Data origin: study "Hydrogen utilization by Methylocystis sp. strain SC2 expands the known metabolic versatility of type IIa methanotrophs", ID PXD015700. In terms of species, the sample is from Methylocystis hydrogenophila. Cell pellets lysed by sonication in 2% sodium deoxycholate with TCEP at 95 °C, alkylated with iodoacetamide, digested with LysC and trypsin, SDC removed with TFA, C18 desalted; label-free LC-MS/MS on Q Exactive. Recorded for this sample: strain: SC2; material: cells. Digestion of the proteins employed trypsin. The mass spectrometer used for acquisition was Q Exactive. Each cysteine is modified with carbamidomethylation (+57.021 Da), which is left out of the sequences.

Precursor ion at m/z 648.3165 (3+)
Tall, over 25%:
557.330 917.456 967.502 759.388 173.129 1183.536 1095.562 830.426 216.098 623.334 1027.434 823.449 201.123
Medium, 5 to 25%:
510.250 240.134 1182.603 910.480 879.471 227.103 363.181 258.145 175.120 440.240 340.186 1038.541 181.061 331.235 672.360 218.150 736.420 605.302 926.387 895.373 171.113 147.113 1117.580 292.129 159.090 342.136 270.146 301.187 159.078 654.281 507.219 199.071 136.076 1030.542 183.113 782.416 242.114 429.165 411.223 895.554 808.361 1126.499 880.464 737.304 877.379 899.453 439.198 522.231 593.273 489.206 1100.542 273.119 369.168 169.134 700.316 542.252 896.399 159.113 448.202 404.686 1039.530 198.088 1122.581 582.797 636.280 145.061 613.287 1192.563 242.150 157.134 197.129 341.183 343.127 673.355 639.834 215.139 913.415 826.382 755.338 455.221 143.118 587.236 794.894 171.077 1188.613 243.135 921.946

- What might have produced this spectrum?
  SQSGFFTASLSASDPEIAK (confident, 99%)

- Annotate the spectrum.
  y5: 557.330
y9: 917.456
y7: 759.388
y8: 830.426
b2: 216.098
y2-17: 201.123
internal PEI: 340.186
y3: 331.235
y6: 672.360
y2: 218.150
y1: 147.113
y11: 1117.580
internal SGF: 292.129
b5: 507.219
b2-17: 199.071
y10: 1030.542
internal SDPE: 429.165
internal PEIA: 411.223
b8-18: 808.361
y9-18: 899.453
internal SGFF: 439.198
b5-18: 489.206
y11-17: 1100.542
internal QSG: 273.119
b2-18: 198.088
b6-18: 636.280
b4-17: 343.127
b8: 826.382
b7: 755.338
y12: 1188.613